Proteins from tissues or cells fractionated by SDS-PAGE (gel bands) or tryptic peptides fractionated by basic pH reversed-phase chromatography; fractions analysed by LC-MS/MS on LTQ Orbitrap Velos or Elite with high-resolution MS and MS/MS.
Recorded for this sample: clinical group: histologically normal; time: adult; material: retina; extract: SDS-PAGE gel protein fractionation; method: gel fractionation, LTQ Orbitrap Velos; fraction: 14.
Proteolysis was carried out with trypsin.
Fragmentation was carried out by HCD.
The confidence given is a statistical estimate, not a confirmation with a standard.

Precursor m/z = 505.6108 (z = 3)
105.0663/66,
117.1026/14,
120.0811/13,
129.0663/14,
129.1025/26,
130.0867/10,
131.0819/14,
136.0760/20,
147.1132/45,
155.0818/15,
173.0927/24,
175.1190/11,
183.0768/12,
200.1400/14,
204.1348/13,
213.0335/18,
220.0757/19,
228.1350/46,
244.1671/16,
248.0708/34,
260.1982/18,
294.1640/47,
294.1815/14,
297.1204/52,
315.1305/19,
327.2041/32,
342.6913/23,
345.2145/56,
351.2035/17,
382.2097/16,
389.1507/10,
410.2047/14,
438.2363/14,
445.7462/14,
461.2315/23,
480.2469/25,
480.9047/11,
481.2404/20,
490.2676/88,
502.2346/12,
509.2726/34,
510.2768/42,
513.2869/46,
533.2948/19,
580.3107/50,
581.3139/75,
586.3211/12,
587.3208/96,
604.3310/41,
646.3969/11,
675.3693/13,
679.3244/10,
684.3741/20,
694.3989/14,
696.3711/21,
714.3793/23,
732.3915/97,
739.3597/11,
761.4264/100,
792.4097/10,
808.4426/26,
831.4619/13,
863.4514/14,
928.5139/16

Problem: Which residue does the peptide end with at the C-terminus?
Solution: Lysine (K).

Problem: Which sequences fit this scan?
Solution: VQVYPPVGAASTPTK
Match confidence: 0.99

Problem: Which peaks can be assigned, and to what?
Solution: 147.11 = y1; 345.21 = y3; 533.29 = y5; 604.33 = y6; 675.37 = y7; 732.39 = y8; 831.46 = y9; 928.51 = y10; 513.29 = y11++; 228.14 = b2; 327.20 = b3; 490.27 = b4; 587.32 = b5; 684.37 = b6; 129.10 = y1-H2O; 130.09 = y1-NH3; 586.32 = y6-H2O; 714.38 = y8-H2O; 200.14 = a2; 294.18 = internal PPV; 351.20 = internal PPVG; 136.08 = Y immonium

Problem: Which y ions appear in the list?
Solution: y1, y3, y5, y6, y7, y8, y9, y10 and y11.

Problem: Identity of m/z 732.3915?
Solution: That peak, m/z 732.3915, is y8: the last 8 residues (GAASTPTK), charge 1+.

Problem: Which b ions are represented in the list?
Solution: b2, b3, b4, b5 and b6.

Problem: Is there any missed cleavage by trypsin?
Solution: Missed sites: 0.